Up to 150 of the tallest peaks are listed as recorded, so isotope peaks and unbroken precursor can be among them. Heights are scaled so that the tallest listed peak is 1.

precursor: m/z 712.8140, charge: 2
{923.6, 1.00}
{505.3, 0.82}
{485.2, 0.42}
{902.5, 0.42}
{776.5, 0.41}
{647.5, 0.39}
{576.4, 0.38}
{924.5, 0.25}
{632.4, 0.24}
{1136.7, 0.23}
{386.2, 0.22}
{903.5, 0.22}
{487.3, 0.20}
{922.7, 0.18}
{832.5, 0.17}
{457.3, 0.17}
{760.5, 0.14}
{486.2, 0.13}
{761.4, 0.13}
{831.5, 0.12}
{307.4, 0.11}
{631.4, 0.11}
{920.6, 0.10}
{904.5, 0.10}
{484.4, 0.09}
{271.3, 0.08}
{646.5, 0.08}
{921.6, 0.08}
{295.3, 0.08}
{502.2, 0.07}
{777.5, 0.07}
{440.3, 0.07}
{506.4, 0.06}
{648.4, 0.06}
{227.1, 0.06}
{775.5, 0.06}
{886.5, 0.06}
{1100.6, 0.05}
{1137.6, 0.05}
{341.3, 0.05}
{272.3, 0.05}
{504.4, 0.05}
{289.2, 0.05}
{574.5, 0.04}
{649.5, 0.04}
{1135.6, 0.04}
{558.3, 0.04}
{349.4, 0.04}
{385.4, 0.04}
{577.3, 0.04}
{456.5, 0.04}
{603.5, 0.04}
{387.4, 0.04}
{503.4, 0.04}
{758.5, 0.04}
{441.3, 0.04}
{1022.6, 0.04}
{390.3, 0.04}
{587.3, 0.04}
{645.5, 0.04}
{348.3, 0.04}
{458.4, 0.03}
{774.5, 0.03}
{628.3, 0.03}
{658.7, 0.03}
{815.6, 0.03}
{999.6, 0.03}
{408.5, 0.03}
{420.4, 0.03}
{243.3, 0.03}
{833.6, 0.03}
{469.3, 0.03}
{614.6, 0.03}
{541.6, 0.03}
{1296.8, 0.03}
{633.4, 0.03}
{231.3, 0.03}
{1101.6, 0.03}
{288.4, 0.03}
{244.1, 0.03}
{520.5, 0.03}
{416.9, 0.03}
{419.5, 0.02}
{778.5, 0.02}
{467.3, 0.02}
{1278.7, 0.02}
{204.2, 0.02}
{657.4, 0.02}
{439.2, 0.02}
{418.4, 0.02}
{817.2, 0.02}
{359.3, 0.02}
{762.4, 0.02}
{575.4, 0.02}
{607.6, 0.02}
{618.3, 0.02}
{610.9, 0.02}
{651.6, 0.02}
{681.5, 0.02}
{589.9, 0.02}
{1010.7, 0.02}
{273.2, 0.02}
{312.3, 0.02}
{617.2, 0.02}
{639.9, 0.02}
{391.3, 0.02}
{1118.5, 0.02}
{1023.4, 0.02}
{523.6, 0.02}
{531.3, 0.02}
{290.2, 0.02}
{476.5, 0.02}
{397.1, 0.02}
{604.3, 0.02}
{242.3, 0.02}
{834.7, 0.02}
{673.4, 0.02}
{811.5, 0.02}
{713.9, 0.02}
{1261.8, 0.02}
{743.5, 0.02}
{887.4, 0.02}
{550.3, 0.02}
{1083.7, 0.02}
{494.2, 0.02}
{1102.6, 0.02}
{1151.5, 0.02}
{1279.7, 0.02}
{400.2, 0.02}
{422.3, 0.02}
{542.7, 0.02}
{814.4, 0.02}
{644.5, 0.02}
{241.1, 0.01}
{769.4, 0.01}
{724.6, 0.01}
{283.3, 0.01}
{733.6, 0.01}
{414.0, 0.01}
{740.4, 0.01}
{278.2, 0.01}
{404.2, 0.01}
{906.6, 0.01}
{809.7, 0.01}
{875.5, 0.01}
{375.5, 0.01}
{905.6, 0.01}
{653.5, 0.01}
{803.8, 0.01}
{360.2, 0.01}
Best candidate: QC[Carbamidomethyl]NVFEAAPTC[Carbamidomethyl]K
Confidence: 0.99
Lower-ranked matches: none found
PTMs: carbamidomethylation on C2 and carbamidomethylation on C11
Explained intensity: 63%
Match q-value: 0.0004
Taxon: Drosophila melanogaster
Neutral mass: 1423.613 Da
Stretches of unproven order: Q1-C2, P9-T10, C11-K12
Assigned peaks: 271.3 (b2-H2O), 307.4 (y2), 386.2 (b3-NH3), 390.3 (y3-H2O), 484.4 (b4-H2O), 485.2 (b4-NH3), 486.2 (b4-NH3 iso1), 487.3 (y4-H2O), 505.3 (y4), 506.4 (y4 iso1), 576.4 (y5), 577.3 (y5 iso1), 631.4 (b5-H2O), 632.4 (b5-NH3), 633.4 (b5-NH3 iso1), 647.5 (y6), 648.4 (y6 iso1), 758.5 (y7-H2O), 760.5 (b6-H2O), 776.5 (y7), 777.5 (y7 iso1), 831.5 (b7-H2O), 832.5 (b7-NH3), 833.6 (b7-NH3 iso1), 902.5 (b8-H2O), 920.6 (b8), 923.6 (y8), 924.5 (y8 iso1), 999.6 (b9-H2O), 1022.6 (y9), 1100.6 (b10-H2O), 1136.7 (y10), 1137.6 (y10 iso1)

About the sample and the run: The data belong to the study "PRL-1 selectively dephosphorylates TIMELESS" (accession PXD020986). The sample analysed here came from Drosophila melanogaster. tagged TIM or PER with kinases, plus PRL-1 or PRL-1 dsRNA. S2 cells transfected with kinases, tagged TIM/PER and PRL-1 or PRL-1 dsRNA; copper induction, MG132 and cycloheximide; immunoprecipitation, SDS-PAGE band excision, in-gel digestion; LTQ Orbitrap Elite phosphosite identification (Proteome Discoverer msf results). Experimental condition: strain: S2; material: cells, immunoprecipitated gel band. Digestion of the proteins employed trypsin. MS/MS on LTQ Orbitrap Elite, fragmentation by CID. Expect fragment mass errors of up to 0.5 m/z.